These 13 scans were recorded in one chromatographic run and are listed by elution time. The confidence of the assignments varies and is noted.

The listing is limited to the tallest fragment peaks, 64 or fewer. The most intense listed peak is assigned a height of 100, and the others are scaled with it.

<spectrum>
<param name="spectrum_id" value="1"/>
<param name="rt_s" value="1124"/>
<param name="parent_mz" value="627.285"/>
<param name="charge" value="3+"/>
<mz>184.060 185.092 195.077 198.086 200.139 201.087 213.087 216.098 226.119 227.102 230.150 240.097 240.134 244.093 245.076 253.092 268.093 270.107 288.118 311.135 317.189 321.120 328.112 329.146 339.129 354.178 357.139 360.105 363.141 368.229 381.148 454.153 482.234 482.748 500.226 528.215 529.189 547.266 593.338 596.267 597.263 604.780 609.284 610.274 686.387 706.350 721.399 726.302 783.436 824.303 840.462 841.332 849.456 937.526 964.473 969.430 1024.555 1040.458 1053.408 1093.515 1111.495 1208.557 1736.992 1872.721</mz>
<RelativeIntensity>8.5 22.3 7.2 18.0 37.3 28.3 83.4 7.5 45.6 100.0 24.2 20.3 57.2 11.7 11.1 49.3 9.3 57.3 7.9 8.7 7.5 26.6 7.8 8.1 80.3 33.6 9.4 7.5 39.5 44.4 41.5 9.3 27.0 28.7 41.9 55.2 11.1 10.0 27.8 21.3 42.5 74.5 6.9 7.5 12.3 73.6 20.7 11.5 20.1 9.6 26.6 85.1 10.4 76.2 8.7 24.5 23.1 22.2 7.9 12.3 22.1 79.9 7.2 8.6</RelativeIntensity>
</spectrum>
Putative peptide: PAAKPQQQDEDPDGSAEP (probable)
Peak labels: internal-GSA-H2O = 198.086, internal-GSA = 216.098, y2-H2O = 227.102, b3 = 240.134, internal-PDG = 270.107, internal-SAE = 288.118, internal-DPD = 328.112, internal-PQQ = 354.178, internal-PDGS = 357.139, internal-DED = 360.105, b4 = 368.229, internal-PQQQ = 482.234, b9^2 = 482.748, b10^2 = 547.266, b6 = 593.338, b11-NH3^2 = 596.267, internal-PQQQD = 597.263, b11^2 = 604.780, b7 = 721.399, internal-PQQQDE = 726.302, b8 = 849.456, b9 = 964.473, b10 = 1093.515, b11 = 1208.557

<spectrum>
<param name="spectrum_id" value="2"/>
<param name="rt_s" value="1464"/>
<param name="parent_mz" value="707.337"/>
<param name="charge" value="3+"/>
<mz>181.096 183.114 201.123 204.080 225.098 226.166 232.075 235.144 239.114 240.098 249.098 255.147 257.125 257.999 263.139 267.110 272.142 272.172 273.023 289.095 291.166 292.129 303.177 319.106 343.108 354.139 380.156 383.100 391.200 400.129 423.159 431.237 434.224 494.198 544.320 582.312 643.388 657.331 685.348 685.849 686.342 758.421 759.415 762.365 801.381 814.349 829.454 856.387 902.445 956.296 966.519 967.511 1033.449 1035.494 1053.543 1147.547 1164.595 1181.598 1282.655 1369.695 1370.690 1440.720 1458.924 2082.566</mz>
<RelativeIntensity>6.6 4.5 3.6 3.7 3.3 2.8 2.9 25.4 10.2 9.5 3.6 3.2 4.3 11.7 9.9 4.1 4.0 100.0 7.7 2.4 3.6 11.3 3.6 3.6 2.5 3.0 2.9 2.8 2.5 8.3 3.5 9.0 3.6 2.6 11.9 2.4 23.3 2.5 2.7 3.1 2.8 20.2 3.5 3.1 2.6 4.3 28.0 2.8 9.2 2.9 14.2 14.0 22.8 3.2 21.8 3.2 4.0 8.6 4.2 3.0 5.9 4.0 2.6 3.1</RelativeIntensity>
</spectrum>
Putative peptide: VYQQC[+57.0215]ASTQSHADVLQQR via the M+1 peak (probable)
Peak labels: a2 = 235.144, b2 = 263.139, y2 = 303.177, internal-C[+57.0215]AS = 319.106, b3 = 391.200, y3 = 431.237, y4 = 544.320, y5 = 643.388, y12^2 = 685.348, y12^2 iso1 = 685.849, y6 = 758.421, y7 = 829.454, y15-NH3^2 = 856.387, y8 = 966.519, y9 = 1053.543, y10 = 1181.598, y11 = 1282.655, y12 = 1369.695, y12 iso1 = 1370.690, y13 = 1440.720

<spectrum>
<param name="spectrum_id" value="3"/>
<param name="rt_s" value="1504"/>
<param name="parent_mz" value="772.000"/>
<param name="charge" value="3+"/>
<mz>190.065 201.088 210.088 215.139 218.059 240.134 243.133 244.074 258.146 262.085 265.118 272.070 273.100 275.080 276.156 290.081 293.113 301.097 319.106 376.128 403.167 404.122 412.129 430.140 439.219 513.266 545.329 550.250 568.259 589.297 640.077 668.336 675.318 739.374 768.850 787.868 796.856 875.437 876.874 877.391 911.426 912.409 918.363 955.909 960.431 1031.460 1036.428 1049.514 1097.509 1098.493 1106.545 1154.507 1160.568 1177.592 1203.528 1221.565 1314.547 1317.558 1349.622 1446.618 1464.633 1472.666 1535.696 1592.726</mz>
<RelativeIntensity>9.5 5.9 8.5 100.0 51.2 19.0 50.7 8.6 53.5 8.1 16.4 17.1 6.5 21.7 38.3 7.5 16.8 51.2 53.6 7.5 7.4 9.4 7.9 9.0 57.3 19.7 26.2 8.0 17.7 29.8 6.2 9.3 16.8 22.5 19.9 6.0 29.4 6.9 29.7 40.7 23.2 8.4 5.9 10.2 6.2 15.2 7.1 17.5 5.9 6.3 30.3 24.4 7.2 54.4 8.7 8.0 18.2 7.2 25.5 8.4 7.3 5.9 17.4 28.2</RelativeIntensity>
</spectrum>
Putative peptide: LEC[+57.0215]GTC[+57.0215]GGEGDAGPREVEYEK via the M+1 peak (secure)
Peak labels: internal-C[+57.0215]G-CO = 190.065, a2 = 215.139, internal-C[+57.0215]G = 218.059, b2 = 243.133, internal-TC[+57.0215]-H2O = 244.074, y2-H2O = 258.146, internal-TC[+57.0215] = 262.085, internal-EY-CO = 265.118, internal-EC[+57.0215]-H2O = 272.070, internal-C[+57.0215]GG = 275.080, y2 = 276.156, internal-EC[+57.0215] = 290.081, internal-EY = 293.113, internal-C[+57.0215]GT-H2O = 301.097, internal-C[+57.0215]GT = 319.106, internal-GTC[+57.0215]G = 376.128, b3 = 403.167, internal-C[+57.0215]GGE = 404.122, y3 = 439.219, y4-H2O = 550.250, y4 = 568.259, y10^2 = 589.297, y12^2 = 675.318, y15-H2O^2 = 787.868, y15^2 = 796.856, y16^2 = 876.874, y18^2 = 955.909, y8 = 1049.514, y9 = 1106.545, y10-NH3 = 1160.568, y10 = 1177.592, y12 = 1349.622, y14 = 1535.696, y15 = 1592.726

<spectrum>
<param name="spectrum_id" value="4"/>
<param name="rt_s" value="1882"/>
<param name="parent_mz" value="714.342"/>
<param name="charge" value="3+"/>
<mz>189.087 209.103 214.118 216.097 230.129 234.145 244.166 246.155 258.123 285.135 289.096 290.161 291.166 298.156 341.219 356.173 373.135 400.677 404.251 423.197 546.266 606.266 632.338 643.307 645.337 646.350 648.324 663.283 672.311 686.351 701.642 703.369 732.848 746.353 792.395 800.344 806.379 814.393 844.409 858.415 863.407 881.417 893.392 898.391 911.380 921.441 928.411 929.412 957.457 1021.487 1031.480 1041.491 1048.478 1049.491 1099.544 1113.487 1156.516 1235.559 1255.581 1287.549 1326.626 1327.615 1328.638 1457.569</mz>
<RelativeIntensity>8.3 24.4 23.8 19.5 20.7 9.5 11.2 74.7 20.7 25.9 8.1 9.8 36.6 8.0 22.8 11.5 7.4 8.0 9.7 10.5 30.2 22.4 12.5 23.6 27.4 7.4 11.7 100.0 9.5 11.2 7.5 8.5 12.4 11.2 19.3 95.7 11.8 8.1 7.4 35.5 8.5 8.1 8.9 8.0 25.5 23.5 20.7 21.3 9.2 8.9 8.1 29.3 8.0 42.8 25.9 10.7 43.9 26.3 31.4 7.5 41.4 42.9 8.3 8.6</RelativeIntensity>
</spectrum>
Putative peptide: AAATSQFHAVDLQHGC[+57.0215]AEAR via the M+1 peak (secure)
Peak labels: b3 = 214.118, y2 = 246.155, internal-GC[+57.0215]A = 289.096, internal-FHA = 356.173, y7^2 = 400.677, internal-HAVD = 423.197, y5 = 606.266, y6 = 663.283, y7 = 800.344, b8 = 814.393, y8-NH3 = 911.380, y8 = 928.411, y8 iso1 = 929.412, y9 = 1041.491, y10 = 1156.516, y11 = 1255.581, y12 = 1326.626

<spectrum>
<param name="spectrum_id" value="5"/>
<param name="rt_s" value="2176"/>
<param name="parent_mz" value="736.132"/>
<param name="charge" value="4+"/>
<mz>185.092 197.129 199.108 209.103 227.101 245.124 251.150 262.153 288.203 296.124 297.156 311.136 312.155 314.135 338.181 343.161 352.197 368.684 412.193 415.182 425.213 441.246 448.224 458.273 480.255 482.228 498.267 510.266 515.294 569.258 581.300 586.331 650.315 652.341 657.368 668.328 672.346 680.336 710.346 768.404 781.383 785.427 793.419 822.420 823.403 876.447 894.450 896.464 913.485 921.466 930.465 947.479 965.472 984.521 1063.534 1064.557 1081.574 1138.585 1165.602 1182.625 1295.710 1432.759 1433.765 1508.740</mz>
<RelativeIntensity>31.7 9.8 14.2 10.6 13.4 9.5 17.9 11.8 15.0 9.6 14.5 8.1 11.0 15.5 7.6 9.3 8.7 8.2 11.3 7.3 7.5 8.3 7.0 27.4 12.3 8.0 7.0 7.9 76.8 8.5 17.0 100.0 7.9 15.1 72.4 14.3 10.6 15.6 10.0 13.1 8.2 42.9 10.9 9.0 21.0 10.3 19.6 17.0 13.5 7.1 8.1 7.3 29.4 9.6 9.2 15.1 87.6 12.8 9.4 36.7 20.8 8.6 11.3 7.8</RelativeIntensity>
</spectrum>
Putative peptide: SPETATVHAAPTGSSIHLTPAQQAAGPVSR via the M+2 peak (secure)
Peak labels: b2 = 185.092, internal-PV = 197.129, internal-PT = 199.108, internal-HA = 209.103, internal-PE = 227.101, y2-NH3 = 245.124, internal-IH = 251.150, y2 = 262.153, b3-H2O = 296.124, internal-PAQ = 297.156, b3 = 314.135, internal-TVH = 338.181, internal-PTGS = 343.161, internal-HLT = 352.197, b4 = 415.182, internal-SSIH = 425.213, y4-NH3 = 441.246, y4 = 458.273, y5-NH3 = 498.267, y5 = 515.294, b6-H2O = 569.258, y6 = 586.331, y7 = 657.368, b7-H2O = 668.328, y8-NH3 = 768.404, y8 = 785.427, b8 = 823.403, y9-NH3 = 896.464, y9 = 913.485, b10 = 965.472, y10 = 984.521, y11-NH3 = 1064.557, y11 = 1081.574, y12-NH3 = 1165.602, y12 = 1182.625, y13 = 1295.710, y14 = 1432.759, y14 iso1 = 1433.765

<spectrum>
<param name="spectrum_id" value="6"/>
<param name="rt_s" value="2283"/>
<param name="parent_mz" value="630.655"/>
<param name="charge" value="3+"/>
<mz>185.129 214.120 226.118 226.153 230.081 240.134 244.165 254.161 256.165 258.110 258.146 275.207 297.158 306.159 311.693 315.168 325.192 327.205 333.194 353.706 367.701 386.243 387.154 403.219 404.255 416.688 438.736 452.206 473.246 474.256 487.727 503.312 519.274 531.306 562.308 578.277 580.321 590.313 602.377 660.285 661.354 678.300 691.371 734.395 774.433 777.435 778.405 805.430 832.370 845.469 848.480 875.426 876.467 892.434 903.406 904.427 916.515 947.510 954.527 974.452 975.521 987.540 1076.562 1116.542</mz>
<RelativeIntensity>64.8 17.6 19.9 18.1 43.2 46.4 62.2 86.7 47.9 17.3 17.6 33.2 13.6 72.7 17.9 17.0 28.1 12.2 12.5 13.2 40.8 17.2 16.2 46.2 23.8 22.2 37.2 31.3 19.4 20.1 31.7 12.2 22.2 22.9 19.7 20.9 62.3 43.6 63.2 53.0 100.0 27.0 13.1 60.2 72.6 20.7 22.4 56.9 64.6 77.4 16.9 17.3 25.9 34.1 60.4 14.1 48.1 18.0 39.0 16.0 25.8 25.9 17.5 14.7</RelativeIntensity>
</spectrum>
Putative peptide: RPS[+79.9663]GLSPGAAAALAADEKK (outside chance) or RPSGLS[+79.9663]PGAAAALAADEKK (outside chance)
Peak labels for the first candidate: internal-AL = 185.129, internal-AAA = 214.120, internal-PGA = 226.118, internal-EK-H2O = 240.134, b2 = 254.161, internal-AAL = 256.165, internal-AAD = 258.110, internal-EK = 258.146, y2 = 275.207, internal-PGAA = 297.158, internal-AAAL = 327.205, b8-H3PO4^2 = 367.701, y3-H2O = 386.243, b9-H3PO4^2 = 403.219, y3 = 404.255, b8^2 = 416.688, b10-H3PO4^2 = 438.736, b9^2 = 452.206, b11-H3PO4^2 = 474.256, b10^2 = 487.727, y4 = 519.274, b6-H3PO4 = 580.321, y5 = 590.313, b6-H2O = 660.285, y6 = 661.354, b6 = 678.300, b8-H3PO4 = 734.395, y7 = 774.433, b9-H3PO4 = 805.430, b8 = 832.370, y8 = 845.469, b10-H3PO4 = 876.467, b9 = 903.406, y9 = 916.515, b11-H3PO4 = 947.510, b10 = 974.452, y10 = 987.540

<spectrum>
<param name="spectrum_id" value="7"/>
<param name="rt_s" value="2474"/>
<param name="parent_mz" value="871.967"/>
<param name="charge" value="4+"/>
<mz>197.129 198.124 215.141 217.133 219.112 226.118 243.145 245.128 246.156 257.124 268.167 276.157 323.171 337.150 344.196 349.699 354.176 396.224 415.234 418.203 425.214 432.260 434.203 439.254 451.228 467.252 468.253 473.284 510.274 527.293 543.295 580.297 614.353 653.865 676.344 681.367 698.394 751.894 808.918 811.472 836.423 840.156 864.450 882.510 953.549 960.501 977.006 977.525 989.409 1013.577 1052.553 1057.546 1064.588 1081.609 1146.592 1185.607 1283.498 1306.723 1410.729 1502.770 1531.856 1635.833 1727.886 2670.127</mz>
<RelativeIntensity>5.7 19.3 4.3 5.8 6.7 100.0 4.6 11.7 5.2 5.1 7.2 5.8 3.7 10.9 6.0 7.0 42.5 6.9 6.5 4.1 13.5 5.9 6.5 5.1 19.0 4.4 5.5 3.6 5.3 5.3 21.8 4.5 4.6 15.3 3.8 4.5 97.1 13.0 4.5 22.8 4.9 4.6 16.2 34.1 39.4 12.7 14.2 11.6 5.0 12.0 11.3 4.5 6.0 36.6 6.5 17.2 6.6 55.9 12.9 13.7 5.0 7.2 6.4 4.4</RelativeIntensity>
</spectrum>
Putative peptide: FPVAQPQQRPPQQPQPQPQPQQAALPQQVAR via the M+1 peak (secure)
Peak labels: internal-PV = 197.129, internal-QP-CO = 198.124, a2 = 217.133, internal-QP = 226.118, b2 = 245.128, y2 = 246.156, internal-QQ = 257.124, internal-PVA = 268.167, internal-PPQ = 323.171, b3 = 344.196, y6^2 = 349.699, internal-QPQ = 354.176, internal-PVAQ = 396.224, b4 = 415.234, internal-AQPQ = 425.214, internal-PPQQ = 451.228, y4 = 473.284, internal-PQQR = 510.274, b5 = 543.295, y12^2 = 653.865, internal-PPQQPQ = 676.344, y6-NH3 = 681.367, y6 = 698.394, b13^2 = 751.894, y7 = 811.472, b15^2 = 864.450, y8 = 882.510, y9 = 953.549, b17^2 = 977.006, b9 = 1052.553, y10-NH3 = 1064.588, y10 = 1081.609, y12 = 1306.723, b13 = 1502.770, b15 = 1727.886

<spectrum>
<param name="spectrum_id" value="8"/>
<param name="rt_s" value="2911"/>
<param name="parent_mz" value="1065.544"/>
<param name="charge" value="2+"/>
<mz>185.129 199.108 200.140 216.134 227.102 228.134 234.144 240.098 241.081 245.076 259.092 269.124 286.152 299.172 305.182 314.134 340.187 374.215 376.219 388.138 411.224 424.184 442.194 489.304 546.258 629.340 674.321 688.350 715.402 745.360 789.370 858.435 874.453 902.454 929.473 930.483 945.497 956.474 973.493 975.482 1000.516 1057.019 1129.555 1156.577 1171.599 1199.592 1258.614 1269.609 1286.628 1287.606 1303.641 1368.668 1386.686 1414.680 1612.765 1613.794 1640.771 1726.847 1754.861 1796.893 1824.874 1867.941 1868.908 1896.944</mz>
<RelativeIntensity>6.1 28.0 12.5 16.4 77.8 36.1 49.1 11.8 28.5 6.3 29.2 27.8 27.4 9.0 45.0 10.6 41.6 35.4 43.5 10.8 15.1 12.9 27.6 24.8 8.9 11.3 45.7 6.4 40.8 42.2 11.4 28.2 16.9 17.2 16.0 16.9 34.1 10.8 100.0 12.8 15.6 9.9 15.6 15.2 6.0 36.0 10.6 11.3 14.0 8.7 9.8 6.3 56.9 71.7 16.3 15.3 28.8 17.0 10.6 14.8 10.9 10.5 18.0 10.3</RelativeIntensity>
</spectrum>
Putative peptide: ERPFVC[+57.0215]LAPESQPELAASK via the M+1 peak (secure)
Peak labels: internal-LA = 185.129, internal-PE-CO = 199.108, y2-H2O = 216.134, internal-PE = 227.102, y2 = 234.144, b2-NH3 = 269.124, b2 = 286.152, y3 = 305.182, internal-PES = 314.134, internal-PEL = 340.187, y4 = 376.219, internal-LAPE = 411.224, internal-PESQ = 442.194, y5 = 489.304, b5 = 629.340, internal-PFVC[+57.0215]LA = 688.350, y7 = 715.402, b6 = 789.370, b7 = 902.454, y9 = 930.483, a8 = 945.497, b8-NH3 = 956.474, b8 = 973.493, y18^2 = 1000.516, y11 = 1156.577, a10 = 1171.599, b10 = 1199.592, b11-NH3 = 1269.609, b11 = 1286.628, a12 = 1386.686, b12 = 1414.680, b14 = 1640.771, a16 = 1796.893, b16 = 1824.874

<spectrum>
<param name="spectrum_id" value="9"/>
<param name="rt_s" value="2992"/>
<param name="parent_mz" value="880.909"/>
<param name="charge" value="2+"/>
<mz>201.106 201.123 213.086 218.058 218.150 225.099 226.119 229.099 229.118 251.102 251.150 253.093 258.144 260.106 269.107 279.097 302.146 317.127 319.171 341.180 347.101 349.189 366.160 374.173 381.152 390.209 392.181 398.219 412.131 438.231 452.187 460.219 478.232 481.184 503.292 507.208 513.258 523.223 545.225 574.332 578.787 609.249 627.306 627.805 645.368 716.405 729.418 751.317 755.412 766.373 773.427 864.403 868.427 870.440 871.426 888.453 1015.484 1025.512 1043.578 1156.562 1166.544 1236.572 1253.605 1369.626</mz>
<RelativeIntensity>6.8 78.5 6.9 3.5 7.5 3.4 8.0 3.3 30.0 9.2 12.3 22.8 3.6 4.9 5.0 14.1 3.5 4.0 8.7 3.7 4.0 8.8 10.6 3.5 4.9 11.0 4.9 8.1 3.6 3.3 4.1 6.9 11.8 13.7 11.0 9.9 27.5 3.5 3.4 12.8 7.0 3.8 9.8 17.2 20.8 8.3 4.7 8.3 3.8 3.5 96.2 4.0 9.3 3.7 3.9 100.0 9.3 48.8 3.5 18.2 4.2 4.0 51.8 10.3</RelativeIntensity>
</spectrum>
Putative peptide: DLYDPMHDGAAALAGSR via the M+1 peak (secure)
Peak labels: internal-PM-CO = 201.106, a2 = 201.123, internal-DP = 213.086, internal-HD-CO = 225.099, internal-PM = 229.099, b2 = 229.118, internal-YD-CO = 251.102, internal-HD = 253.093, internal-MH = 269.107, internal-YD = 279.097, y3-NH3 = 302.146, y3 = 319.171, internal-PMH = 366.160, b3-H2O = 374.173, internal-HDGA = 381.152, y4 = 390.209, b3 = 392.181, internal-DPMH = 481.184, y5 = 503.292, b4 = 507.208, y11^2 = 513.258, y6 = 574.332, internal-PMHDGA = 609.249, y13^2 = 627.306, y13^2 iso1 = 627.805, y7 = 645.368, y8 = 716.405, y9-H2O = 755.412, y9 = 773.427, y10-H2O = 870.440, y10-NH3 = 871.426, y10 = 888.453, y11 = 1025.512, y12 = 1156.562, y13-NH3 = 1236.572, y13 = 1253.605

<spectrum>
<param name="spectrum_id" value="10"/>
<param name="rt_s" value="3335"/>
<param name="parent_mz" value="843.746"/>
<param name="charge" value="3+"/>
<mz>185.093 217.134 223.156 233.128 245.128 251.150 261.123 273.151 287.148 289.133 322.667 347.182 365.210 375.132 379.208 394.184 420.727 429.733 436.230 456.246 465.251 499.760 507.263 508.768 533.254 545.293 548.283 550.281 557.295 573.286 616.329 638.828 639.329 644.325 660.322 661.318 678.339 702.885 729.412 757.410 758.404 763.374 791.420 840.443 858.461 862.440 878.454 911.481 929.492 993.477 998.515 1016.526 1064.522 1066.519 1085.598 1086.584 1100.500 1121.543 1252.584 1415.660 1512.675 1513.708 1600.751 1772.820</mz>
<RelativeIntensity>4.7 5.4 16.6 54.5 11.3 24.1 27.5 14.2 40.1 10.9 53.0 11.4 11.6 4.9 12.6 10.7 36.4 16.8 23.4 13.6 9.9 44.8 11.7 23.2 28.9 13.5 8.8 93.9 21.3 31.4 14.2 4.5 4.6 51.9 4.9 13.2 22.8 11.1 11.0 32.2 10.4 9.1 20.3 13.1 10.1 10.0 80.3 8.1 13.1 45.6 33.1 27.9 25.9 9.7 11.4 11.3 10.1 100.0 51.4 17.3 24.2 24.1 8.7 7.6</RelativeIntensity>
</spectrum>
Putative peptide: HLNAHAITASPYMGADSLQPFMR via the M+1 peak (secure)
Peak labels: internal-SP = 185.093, internal-PF-CO = 217.134, a2 = 223.156, internal-PY-CO = 233.128, internal-PF = 245.128, b2 = 251.150, internal-PY = 261.123, b5^2 = 287.148, y2-NH3 = 289.133, b6^2 = 322.667, b3-H2O = 347.182, internal-MGAD = 375.132, b7^2 = 379.208, internal-NAHA = 394.184, b8-H2O^2 = 420.727, b8^2 = 429.733, b4 = 436.230, b9-H2O^2 = 456.246, b9^2 = 465.251, b10-H2O^2 = 499.760, b10^2 = 508.768, y4-NH3 = 533.254, a5 = 545.293, b11-H2O^2 = 548.283, y4 = 550.281, b11^2 = 557.295, b5 = 573.286, a6 = 616.329, b12^2 = 638.828, b12^2 iso1 = 639.329, b6 = 644.325, y5-NH3 = 661.318, y5 = 678.339, a7 = 729.412, b7 = 757.410, y6 = 791.420, b8-H2O = 840.443, b8 = 858.461, y7 = 878.454, b9-H2O = 911.481, b9 = 929.492, y8 = 993.477, b10-H2O = 998.515, b10 = 1016.526, y9 = 1064.522, y10 = 1121.543, y11 = 1252.584, y12 = 1415.660, y13 = 1512.675

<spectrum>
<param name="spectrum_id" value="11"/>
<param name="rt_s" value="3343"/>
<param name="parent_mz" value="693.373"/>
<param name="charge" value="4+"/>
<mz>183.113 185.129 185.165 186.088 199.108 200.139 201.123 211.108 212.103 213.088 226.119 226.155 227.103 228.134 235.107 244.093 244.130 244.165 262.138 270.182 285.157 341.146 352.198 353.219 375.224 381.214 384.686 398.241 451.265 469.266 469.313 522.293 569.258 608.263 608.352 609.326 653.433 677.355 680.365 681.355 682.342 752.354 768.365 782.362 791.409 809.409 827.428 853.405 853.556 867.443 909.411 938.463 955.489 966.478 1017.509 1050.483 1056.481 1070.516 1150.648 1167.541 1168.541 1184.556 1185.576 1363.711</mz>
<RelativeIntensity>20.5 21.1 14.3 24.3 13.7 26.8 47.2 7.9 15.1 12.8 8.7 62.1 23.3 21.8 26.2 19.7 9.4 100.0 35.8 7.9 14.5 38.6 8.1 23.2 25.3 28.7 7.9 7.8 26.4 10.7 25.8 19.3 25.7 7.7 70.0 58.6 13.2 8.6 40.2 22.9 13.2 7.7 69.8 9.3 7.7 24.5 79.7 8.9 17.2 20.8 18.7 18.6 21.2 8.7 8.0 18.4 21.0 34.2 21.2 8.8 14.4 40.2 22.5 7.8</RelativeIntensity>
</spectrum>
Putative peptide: QVGLAPENLDGQLANVC[+57.0215]HTVALPKPK via the M+1 peak (favoured) or QVGLAPENLDGQLAN[+0.9840]VC[+57.0215]HTVALPKPK (outside chance)
Peak labels for the first candidate: a2 = 200.139, b2-NH3 = 211.108, y2-H2O = 226.155, b2 = 228.134, y2 = 244.165, internal-VGL = 270.182, b3 = 285.157, internal-PEN = 341.146, b4-NH3 = 381.214, b4 = 398.241, b5-H2O = 451.265, y4 = 469.313, internal-PENLD = 569.258, y6 = 653.433, b7-H2O = 677.355, y22^3 = 791.409, b8 = 809.409, y8 = 853.556, y10 = 1150.648

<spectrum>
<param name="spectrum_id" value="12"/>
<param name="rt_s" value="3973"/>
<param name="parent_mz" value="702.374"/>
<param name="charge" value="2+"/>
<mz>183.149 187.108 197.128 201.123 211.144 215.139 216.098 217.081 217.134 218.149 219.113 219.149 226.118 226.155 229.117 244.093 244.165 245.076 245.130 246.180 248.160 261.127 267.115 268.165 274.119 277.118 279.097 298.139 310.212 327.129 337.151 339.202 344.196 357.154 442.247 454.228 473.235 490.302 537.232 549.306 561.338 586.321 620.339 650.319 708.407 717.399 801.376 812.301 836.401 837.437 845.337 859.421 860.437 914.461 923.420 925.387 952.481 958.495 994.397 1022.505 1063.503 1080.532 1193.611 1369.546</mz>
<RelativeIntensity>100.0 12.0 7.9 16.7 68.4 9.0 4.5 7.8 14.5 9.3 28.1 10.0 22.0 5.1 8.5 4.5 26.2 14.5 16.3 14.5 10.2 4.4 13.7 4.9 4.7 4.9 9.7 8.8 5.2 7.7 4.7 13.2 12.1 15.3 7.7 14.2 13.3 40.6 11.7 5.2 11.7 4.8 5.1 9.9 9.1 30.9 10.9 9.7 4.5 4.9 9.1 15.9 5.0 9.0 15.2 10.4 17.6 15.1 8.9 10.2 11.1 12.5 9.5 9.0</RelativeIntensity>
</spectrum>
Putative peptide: VAPIVSWLGM[+15.9949]DAK via the M+1 peak (probable)
Peak labels: y2-NH3 = 201.123, y2 = 218.149, b3 = 268.165, y5-CH4SO = 473.235, y5 = 537.232, y6-CH4SO = 586.321, y6 = 650.319, y7 = 836.401, y8 = 923.420, y9-CH4SO = 958.495, y9 = 1022.505

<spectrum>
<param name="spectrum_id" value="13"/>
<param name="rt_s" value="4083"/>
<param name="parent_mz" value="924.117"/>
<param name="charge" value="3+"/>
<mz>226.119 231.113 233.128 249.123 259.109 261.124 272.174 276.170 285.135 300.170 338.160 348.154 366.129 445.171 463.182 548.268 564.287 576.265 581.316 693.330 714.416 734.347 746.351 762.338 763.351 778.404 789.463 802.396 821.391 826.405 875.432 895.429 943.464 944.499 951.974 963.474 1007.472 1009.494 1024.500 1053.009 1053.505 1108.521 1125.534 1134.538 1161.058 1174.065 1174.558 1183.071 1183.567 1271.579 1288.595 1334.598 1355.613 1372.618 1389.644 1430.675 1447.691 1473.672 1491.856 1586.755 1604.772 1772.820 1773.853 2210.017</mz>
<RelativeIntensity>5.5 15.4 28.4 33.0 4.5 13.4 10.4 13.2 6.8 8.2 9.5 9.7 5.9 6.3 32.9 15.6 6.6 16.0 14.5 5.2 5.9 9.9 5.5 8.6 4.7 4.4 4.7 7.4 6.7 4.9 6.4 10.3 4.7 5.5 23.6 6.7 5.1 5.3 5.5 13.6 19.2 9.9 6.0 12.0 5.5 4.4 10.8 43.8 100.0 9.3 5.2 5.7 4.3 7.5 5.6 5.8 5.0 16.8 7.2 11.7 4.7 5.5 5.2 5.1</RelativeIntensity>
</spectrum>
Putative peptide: EFKPYSDLWLTTYTWQESYRR via the M+1 peak (secure)
Peak labels: internal-PY-CO = 233.128, a2 = 249.123, b2-H2O = 259.109, internal-PY = 261.124, internal-LW-CO = 272.174, internal-FK = 276.170, internal-LW = 300.170, internal-PYS = 348.154, internal-YSD = 366.129, internal-PYSD = 463.182, y4-NH3 = 564.287, internal-PYSDL = 576.265, y4 = 581.316, y5-NH3 = 693.330, b6-H2O = 734.347, y12^2 = 802.396, y6-NH3 = 821.391, y13^2 = 895.429, y14-NH3^2 = 943.464, y14^2 = 951.974, y7-NH3 = 1007.472, y15^2 = 1009.494, y7 = 1024.500, y16^2 = 1053.009, y16^2 iso1 = 1053.505, y8-NH3 = 1108.521, y8 = 1125.534, y17^2 = 1134.538, y18-H2O^2 = 1174.065, y18-NH3^2 = 1174.558, y18^2 = 1183.071, y18^2 iso1 = 1183.567, y9-NH3 = 1271.579, y9 = 1288.595, y10-NH3 = 1372.618, y10 = 1389.644, y11-NH3 = 1473.672, y12-NH3 = 1586.755, y13-NH3 = 1772.820

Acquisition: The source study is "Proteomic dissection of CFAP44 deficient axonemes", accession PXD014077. Organism of origin: Leishmania mexicana MHOM/GT/2001/U1103. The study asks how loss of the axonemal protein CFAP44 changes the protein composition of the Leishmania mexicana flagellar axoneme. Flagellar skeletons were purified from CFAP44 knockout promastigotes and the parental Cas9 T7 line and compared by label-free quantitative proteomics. The digestion used trypsin. Setup: Q Exactive, HCD.